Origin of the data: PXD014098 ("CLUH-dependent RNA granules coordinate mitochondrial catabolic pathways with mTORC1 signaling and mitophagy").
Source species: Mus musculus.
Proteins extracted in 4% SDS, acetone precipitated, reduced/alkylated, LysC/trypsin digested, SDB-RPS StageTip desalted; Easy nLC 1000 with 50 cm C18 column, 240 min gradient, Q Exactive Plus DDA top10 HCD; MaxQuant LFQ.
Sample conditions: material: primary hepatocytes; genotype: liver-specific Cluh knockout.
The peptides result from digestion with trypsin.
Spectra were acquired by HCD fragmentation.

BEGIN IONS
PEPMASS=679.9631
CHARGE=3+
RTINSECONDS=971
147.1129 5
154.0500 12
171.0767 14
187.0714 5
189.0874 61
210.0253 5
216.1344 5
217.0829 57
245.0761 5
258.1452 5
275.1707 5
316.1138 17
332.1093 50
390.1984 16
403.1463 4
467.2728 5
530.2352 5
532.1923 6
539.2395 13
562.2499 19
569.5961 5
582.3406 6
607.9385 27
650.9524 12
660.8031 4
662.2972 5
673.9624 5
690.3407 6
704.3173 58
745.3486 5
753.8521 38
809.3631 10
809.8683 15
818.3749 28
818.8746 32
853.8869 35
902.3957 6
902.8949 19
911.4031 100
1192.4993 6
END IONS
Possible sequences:
- SEDAEVSKDEEEKGDNEK (secure)
Mods: none
Chemical formula: C80H128N22O40
Protein: High mobility group nucleosome-binding domain-containing protein 5 (Hmgn5, Q9JL35)
Protein positions: 167-184
Precursor neutral mass: 2036.867 Da
Residues the ladder does not order: G14-D15, N16-E17
Assigned peaks:
- y(16)++, 911.4031
- a(2), 189.0874
- y(12)++, 704.3173
- b(2), 217.0829
- b(3), 332.1093
- y(13)++, 753.8521
- y(15)++, 853.8869
- y(14)++ M+1, 818.8746
- y(14)++, 818.3749
- y(16)+++, 607.9385
- y(16)-NH3++, 902.8949
- y(5), 562.2499
- int EDA, 316.1138
- y(3), 390.1984
- y(14)-NH3++, 809.8683
- y(9)++, 539.2395
- y(17)+++, 650.9524
- y(14)-H2O++, 809.3631
- y(10), 1192.4993
- y(6), 690.3407
- y(16)-H2O++, 902.3957
- b(5), 532.1923
- int SK, 216.1344
- precursor-H2O+++, 673.9624
- y(1), 147.1129
- int ED, 245.0761
- int DA, 187.0714
- y(9)-H2O++, 530.2352
- y(2)-H2O, 258.1452
- y(15)+++, 569.5961
- y(11)++, 660.8031
- b(4), 403.1463